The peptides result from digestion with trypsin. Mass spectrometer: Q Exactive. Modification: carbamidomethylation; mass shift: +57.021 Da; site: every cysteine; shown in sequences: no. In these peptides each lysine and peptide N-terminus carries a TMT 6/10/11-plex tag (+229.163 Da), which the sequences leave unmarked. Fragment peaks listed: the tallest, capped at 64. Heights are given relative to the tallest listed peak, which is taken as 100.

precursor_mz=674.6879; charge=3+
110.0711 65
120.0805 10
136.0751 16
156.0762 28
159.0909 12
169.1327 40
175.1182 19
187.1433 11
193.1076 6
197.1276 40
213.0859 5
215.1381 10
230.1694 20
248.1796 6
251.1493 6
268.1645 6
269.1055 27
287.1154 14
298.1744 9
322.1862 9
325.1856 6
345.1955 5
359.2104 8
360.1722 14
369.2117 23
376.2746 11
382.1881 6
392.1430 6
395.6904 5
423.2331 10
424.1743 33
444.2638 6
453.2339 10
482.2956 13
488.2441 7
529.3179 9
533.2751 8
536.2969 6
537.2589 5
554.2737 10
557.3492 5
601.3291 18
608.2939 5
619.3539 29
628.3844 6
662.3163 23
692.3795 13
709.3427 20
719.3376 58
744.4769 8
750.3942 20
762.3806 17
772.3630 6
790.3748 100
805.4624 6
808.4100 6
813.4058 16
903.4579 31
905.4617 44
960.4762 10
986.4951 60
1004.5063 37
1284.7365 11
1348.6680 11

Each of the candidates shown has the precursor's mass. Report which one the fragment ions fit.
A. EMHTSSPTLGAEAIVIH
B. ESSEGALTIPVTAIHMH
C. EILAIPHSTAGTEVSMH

Answer: B

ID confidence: 99%
Fragment assignments:
110.0711 imm H
156.0762 y1+
169.1327 internal-PV-CO
187.1433 internal-LT-CO
197.1276 internal-PV
215.1381 internal-LT
230.1694 whole tag
251.1493 internal-IH
269.1055 y2-H2O+
287.1154 y2+
298.1744 internal-PVT
322.1862 internal-AIH
359.2104 b1+
369.2117 internal-PVTA
382.1881 internal-IHM
423.2331 internal-TAIH
424.1743 y3+
453.2339 y8++
482.2956 internal-PVTAI
533.2751 b3+
537.2589 y4+
608.2939 y5+
619.3539 internal-PVTAIH
662.3163 b4+
709.3427 y6+
719.3376 b5+
762.3806 a6+
772.3630 b6-H2O+
790.3748 b6+
808.4100 y7+
903.4579 b7+
905.4617 y8+
986.4951 b8-H2O+
1004.5063 b8+